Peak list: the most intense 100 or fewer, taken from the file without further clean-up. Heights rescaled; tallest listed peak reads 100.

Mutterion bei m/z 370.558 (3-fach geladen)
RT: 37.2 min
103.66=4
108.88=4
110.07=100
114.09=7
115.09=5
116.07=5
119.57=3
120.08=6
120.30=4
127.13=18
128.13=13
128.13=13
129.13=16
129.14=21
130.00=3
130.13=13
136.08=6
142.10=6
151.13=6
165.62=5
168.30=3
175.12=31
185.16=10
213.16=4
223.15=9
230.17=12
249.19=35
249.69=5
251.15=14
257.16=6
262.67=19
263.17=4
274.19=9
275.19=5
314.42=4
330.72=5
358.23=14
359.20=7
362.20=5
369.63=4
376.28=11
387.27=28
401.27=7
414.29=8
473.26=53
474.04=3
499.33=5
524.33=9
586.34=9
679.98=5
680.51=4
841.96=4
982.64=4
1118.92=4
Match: [TMT6plex]-QDLHLVR, very strong, 98%
Mods: a TMT 6/10/11-plex tag on the N-terminus; Molecular formula: C46[13C]4H85N14[15N]O13; Theoretical neutral mass: 1108.6556 Da; Cleavages seen: 6 of 6; Residues whose order the peaks leave open: none
Assigned peaks: 110.07 = Imm-H, 127.13 = reporter ion, 128.13 = reporter ion, 128.13 = reporter ion, 129.13 = reporter ion, 129.14 = reporter ion, 130.13 = reporter ion, 175.12 = y(1), 185.16 = int. LV-CO, 213.16 = int. LV, 223.15 = int. LH-CO, 230.17 = whole tag, 251.15 = int. LH, 257.16 = y(2)-NH3, 262.67 = y(4)^2, 263.17 = y(4)^2 13C, 274.19 = y(2), 358.23 = b(1), 362.20 = b(4)^2, 387.27 = y(3), 473.26 = b(2), 524.33 = y(4), 586.34 = b(3)

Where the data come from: organism=Oryctolagus cuniculus. Sample details: strain: New Zealand White; material: left ventricular myocardium; tmt channels: daunorubicin-treated and saline control, 3 animals each. Cleavage enzyme: trypsin. Which instrument and fragmentation? Q Exactive and HCD.